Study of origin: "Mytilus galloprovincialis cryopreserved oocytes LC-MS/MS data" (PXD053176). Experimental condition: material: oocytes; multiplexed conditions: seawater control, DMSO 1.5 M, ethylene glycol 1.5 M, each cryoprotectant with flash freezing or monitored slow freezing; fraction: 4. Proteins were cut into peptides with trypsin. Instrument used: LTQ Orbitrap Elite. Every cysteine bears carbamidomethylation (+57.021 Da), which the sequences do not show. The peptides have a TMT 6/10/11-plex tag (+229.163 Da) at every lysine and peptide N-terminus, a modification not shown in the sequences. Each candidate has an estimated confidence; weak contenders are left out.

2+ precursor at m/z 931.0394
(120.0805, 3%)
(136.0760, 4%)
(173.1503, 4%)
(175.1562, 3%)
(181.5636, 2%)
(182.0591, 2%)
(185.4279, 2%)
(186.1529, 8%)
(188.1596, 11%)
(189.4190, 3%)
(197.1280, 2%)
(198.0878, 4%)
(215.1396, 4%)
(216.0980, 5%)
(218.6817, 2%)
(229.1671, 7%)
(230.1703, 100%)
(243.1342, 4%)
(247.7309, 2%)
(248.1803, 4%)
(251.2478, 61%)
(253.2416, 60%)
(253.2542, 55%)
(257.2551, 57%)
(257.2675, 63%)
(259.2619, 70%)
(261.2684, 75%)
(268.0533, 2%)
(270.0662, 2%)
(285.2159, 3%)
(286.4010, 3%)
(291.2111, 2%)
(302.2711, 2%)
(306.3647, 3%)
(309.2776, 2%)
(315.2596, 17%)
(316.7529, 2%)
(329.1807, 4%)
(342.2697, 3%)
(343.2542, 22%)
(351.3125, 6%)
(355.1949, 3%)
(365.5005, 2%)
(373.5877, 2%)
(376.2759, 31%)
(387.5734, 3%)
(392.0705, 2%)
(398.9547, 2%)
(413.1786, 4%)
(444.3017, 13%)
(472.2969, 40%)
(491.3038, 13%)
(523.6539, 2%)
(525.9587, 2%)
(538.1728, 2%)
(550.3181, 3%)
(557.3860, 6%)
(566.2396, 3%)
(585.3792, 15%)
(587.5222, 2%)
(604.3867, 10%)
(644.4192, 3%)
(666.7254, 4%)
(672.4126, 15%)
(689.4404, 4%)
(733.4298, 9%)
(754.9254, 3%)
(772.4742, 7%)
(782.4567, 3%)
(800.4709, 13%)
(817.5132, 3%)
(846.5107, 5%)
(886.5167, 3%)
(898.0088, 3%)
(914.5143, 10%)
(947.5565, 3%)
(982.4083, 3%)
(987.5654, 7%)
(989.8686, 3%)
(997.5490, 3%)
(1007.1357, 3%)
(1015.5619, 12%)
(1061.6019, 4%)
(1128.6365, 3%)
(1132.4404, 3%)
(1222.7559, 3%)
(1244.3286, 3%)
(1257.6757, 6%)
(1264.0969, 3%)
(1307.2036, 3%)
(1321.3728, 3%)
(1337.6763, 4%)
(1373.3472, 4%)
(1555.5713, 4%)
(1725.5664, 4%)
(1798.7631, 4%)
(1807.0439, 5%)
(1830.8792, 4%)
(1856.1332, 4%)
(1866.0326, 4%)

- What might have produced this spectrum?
  LELSQNTLEIDK, 99%

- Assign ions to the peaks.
  intact tag (230.1703), a1+ (315.2596), LSQ internal (329.1807), b1+ (343.2542), y1+ (376.2759), a2+ (444.3017), b2+ (472.2969), y2+ (491.3038), a3+ (557.3860), b3+ (585.3792), y3+ (604.3867), a4+ (644.4192), b4+ (672.4126), y4+ (733.4298), a5+ (772.4742), b5-H2O+ (782.4567), b5+ (800.4709), y5+ (846.5107), a6+ (886.5167), b6+ (914.5143), y6+ (947.5565), a7+ (987.5654), b7-H2O+ (997.5490), b7+ (1015.5619), y7+ (1061.6019), b8+ (1128.6365)

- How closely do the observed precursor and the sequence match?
  Calculation gives m/z 931.0378, hence an error of +1.7 ppm.

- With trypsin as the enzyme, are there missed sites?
  No missed sites.

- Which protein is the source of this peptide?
  Translocation protein SEC63 (MGAL_10B074798, A0A8B6FRU4), residues 314 to 325.